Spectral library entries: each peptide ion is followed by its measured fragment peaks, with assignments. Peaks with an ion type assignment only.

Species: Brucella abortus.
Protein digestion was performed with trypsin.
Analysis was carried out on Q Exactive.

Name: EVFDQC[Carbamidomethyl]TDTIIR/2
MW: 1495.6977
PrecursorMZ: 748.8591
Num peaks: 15
120.082 795 imm(F)
175.120 387 y1
201.124 742 a2
229.119 421 b2
263.103 335 internal FD
288.205 288 y2
358.177 83 b3-H2O
391.164 87 internal FDQ
502.337 334 y4
617.363 363 y5
718.414 640 y6
878.446 999 y7
989.474 303 y8-NH3
1121.531 830 y9
1268.590 722 y10
Est. probability: 99%

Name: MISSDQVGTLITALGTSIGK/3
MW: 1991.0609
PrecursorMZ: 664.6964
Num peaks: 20
129.102 57 y1-H2O
145.098 78 internal TA-CO
173.092 54 internal TA
204.135 294 y2
217.138 932 a2
244.095 77 internal DQ
245.132 286 b2
317.219 70 y3
404.252 192 y4
505.300 163 y5
562.321 999 y6
662.286 90 b6
675.407 539 y7
746.443 480 y8
761.353 73 b7
847.491 939 y9
901.415 293 b9-H2O
919.422 165 b9
960.577 330 y10
1231.737 61 y13
Est. probability: 99%

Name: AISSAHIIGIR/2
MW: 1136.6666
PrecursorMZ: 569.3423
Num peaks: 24
157.134 735 a2
175.119 145 y1
185.129 210 b2
223.156 35 internal HI-CO
251.152 20 internal HI
272.164 21 b3
345.225 155 y3
354.730 178 y6^2+
383.170 94 internal SSAH
390.248 78 y7^2+
433.768 81 y8^2+
458.310 309 y4
477.280 367 y9^2+
533.822 25 y10^2+
539.297 28 a6
567.291 87 b6
571.396 305 y5
680.377 27 b7
708.454 353 y6
779.491 179 y7
866.531 199 y8
935.549 39 y9-H2O
936.536 33 y9-NH3
953.554 999 y9
Est. probability: 99%

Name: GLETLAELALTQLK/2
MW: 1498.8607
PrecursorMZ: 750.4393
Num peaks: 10
143.118 455 a2
171.113 283 b2
383.194 194 b4-H2O
489.307 248 y4
602.385 177 y5
673.426 212 y6
786.510 247 y7
915.553 184 y8
986.589 999 y9
1200.724 167 y11
Est. probability: 99%